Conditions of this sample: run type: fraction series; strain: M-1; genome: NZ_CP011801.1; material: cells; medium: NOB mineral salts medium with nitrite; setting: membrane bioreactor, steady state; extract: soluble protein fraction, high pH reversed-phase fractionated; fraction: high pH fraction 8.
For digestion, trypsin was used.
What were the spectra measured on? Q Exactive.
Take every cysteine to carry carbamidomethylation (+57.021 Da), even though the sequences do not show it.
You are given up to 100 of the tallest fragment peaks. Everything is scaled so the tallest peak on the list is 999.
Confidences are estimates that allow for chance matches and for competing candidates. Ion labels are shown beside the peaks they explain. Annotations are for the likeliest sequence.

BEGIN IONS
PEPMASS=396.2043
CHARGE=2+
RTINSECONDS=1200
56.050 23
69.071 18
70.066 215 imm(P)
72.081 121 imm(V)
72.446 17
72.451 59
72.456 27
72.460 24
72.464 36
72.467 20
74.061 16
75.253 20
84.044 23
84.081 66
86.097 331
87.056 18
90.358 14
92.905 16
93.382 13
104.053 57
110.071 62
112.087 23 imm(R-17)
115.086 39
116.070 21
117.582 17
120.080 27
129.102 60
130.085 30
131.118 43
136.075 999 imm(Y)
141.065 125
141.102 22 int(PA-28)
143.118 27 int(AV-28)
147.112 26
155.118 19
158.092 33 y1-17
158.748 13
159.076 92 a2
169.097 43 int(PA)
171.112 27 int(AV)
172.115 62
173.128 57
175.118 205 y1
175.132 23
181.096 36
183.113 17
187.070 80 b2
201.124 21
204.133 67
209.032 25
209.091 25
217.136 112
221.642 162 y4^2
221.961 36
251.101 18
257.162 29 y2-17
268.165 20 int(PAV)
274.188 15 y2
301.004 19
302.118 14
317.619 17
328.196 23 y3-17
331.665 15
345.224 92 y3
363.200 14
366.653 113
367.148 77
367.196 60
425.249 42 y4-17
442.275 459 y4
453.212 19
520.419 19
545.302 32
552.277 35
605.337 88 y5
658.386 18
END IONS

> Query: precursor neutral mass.
Subtract 1.00728 from the m/z and multiply the result by 2: 790.394 Da.

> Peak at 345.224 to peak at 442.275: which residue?
The separation is 97.051, consistent with proline (P) at residue mass 97.053.

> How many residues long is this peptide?
It contains 7 residues.

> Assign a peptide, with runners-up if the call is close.
ADYPAVR
Certainty: very strong

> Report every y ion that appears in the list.
y1, y2, y3, y4 and y5.

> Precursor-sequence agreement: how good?
Against the calculated m/z of 396.2060, the error is -4.2 ppm.

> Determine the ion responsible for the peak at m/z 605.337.
The peak at m/z 605.337 is y5: the last 5 residues (YPAVR), charge 1+.

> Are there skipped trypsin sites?
None were missed.